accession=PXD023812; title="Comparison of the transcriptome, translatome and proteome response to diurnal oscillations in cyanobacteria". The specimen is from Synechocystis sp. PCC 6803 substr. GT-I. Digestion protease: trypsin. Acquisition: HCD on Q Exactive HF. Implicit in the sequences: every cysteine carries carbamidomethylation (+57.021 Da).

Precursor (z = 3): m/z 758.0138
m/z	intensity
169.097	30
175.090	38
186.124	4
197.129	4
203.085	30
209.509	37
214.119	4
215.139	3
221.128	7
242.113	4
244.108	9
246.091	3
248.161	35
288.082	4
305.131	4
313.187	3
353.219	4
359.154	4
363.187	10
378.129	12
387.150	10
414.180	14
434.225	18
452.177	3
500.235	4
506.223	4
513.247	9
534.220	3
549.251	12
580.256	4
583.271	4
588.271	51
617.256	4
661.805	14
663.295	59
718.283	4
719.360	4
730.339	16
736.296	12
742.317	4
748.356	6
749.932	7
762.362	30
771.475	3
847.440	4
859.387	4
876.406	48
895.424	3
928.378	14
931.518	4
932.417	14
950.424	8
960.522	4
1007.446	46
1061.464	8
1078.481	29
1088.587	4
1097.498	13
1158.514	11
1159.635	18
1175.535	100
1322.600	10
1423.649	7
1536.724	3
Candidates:
* AMFN(deam)DGVLTFPAMNVNDADTK: fairly confident
Molecular formula: C98H150N24O34S2 | Theoretical neutral mass: 2271.0188 Da | Precursor error: +0.4 ppm | Matched intensity: 79% | Bonds covered: 14 of 20 | Protein: Adenosylhomocysteinase (ahcY, P74008) | Taxon: Synechocystis sp. | Observed mass: 2271.020 Da | Order not shown by the fragments: A1-M2, F3-V7, T20-K21
Fragment annotation:
1175.535,y11
663.295,y6
588.271,y11^2+
876.406,y8
1007.446,y9
175.090,a2
248.161,y2
762.362,y7
169.097,internal PA
203.085,b2
1078.481,y10
434.225,y4
932.417,b9-H2O
661.805,y12^2+
414.180,internal PAMN
1097.498,b10
549.251,y5
378.129,internal FN(deam)D
736.296,b7
1158.514,y11-NH3
387.150,internal N(deam)DGV
1322.600,y12
363.187,y3
513.247,internal PAMNV
950.424,b9
1061.464,y10-NH3
1423.649,y13
214.119,internal NV
197.129,internal LT-H2O
288.082,internal N(deam)DG
186.124,internal NV-CO
718.283,b7-H2O
895.424,y17-H2O^2+
1536.724,y14
215.139,internal LT
246.091,internal MN